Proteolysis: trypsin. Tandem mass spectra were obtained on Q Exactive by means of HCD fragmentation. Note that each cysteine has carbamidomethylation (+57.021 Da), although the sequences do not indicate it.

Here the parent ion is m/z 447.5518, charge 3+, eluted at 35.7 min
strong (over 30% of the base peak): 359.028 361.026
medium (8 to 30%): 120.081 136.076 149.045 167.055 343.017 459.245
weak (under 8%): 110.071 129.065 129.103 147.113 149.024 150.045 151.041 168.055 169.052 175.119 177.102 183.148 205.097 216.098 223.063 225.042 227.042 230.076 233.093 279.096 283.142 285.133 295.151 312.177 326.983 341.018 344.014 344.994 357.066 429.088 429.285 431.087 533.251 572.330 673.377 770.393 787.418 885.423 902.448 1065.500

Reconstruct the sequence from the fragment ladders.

Precursor m/z = 447.5518, charge = 3+, neutral mass = 1339.634 Da.

y series, read from the C-terminus, starting from water plus a proton (19.018):
y1 175.119: +156.101 = R
y2 312.177: +137.058 = H
y3 459.245: +147.068 = F
y4 572.330: +113.085 = L/I
y5 673.377: +101.047 = T
y6 787.418: +114.041 = N
y7 902.448: +115.030 = D
y8 1065.500: +163.052 = Y
Mass difference, last y ion to MH+: 275.14 = a gap (could be F + Q, or K + M(+15.99), in either order)

Reading, N- to C-terminus: {275.14}YDNTLFHR (unresolved stretches are given as masses). L is written for L/I.

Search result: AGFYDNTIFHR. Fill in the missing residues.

AGF accounts for the 275.14 gap (calc. 275.127).
The whole peptide comes to 1339.631 Da, against 1339.634 measured.

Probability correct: 99%
Peaks accounted for: 175.119 is y1; 312.177 is y2; 459.245 is y3; 572.330 is y4; 673.377 is y5; 787.418 is y6; 902.448 is y7; 1065.500 is y8; 129.065 is b2; 295.151 is y2-NH3; 770.393 is y6-NH3; 885.423 is y7-NH3; 110.071 is imm(H); 120.081 is imm(F); 136.076 is imm(Y)